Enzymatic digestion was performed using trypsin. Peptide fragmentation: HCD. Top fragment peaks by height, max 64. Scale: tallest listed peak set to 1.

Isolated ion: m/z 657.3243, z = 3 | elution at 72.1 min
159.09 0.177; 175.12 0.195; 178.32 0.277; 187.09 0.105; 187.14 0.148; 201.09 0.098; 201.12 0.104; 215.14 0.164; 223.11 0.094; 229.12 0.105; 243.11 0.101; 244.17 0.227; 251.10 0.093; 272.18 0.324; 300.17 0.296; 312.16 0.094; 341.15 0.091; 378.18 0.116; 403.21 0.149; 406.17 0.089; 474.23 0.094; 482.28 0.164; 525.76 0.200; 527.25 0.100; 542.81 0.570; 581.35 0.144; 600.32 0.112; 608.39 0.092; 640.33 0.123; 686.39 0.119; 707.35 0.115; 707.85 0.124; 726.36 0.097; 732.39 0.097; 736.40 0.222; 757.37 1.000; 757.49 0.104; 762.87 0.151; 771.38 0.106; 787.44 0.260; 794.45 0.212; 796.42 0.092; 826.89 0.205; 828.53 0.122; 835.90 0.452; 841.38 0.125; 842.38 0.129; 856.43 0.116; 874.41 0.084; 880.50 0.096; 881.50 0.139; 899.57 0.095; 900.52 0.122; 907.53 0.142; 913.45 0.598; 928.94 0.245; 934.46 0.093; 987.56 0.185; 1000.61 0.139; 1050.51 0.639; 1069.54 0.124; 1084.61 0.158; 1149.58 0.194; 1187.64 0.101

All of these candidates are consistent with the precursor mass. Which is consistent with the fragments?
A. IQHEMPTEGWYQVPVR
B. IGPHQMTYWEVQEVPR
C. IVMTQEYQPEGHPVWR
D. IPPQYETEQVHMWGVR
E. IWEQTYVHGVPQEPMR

Option E.

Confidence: 99%
Ion assignments: y1+ +R (175.12), y3+ +PM (403.21), y6+ +PQE (757.37), y7+ +V (856.43), y8+ +G (913.45), y9+ +H (1050.51), y9++ (525.76), y10+ +V (1149.58), y12++ +TY (707.35), y13++ +Q (771.38), y14++ +E (835.90), y15++ +W (928.94), b2+ +IW (300.17), y13-NH3++ (762.87), y14-H2O++ (826.89), a2+ (272.18), imm(W) (159.09), y12++ 13C (707.85)